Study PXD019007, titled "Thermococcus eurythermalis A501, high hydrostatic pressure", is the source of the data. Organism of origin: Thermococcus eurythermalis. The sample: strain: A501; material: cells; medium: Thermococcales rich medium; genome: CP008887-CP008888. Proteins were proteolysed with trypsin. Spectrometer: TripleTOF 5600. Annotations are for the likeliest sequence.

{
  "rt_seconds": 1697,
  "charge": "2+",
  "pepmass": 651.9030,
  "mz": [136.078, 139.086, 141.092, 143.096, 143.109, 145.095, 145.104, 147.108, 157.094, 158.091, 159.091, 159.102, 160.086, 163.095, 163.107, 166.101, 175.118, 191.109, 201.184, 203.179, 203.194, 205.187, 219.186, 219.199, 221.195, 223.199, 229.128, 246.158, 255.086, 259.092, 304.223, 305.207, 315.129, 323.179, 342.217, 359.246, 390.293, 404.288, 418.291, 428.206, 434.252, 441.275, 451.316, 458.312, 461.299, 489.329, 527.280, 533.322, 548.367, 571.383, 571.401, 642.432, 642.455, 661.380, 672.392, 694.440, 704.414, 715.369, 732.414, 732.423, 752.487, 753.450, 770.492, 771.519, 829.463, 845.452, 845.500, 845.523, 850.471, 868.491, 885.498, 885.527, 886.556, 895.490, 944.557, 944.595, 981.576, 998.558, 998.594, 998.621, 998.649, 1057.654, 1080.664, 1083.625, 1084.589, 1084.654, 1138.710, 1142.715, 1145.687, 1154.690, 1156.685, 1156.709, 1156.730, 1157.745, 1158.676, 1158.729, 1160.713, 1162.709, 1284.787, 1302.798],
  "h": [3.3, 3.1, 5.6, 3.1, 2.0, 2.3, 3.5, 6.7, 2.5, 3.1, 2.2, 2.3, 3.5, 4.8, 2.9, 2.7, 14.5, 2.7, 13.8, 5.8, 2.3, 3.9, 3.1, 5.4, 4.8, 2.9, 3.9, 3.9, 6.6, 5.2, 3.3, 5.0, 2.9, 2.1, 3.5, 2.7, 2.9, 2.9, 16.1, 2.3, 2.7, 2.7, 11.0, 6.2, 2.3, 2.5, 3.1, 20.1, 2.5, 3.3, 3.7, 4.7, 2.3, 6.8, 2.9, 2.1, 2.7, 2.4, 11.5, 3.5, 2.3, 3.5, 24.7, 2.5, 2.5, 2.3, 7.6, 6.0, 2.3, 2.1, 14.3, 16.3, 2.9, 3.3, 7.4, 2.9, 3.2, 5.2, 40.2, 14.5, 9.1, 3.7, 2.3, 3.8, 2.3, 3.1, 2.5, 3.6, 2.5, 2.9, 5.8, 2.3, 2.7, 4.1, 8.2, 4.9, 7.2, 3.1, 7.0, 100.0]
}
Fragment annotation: y(1) +R = 175.12; y(2) +A = 246.16; y(3) +L = 359.25; y(4) +V = 458.31; y(5) +I = 571.40; y(6) +A = 642.43; y(7) +Q = 770.49; y(8) +D = 885.53; b(1) +(+304.21)-L = 418.29; b(2) +D = 533.32; b(3) +Q = 661.38; b(4) +A = 732.42; b(5) +I = 845.50; b(6) +V = 944.56; b(7) +L = 1057.65; y(1)-17 = 158.09; y(2)-17 = 229.13; y(3)-17 = 342.22; y(4)-17 = 441.28; y(7)-17 = 753.45; y(8)-17 = 868.49; y(8)-18(2+) = 434.25; internal DQA = 315.13
Putative IDs: {"(+304.21)-LDQAIVLAR": "near certain, 99%"}
Modified residues: an iTRAQ 8-plex tag on the N-terminus
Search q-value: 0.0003
Protein match: AMP phosphorylase (TEU_10940, A0A097QWF0)
Position in protein: 477-485
Species: Thermococcus eurythermalis
Neutral mass: 1301.791 Da
Residues whose order the peaks leave open: none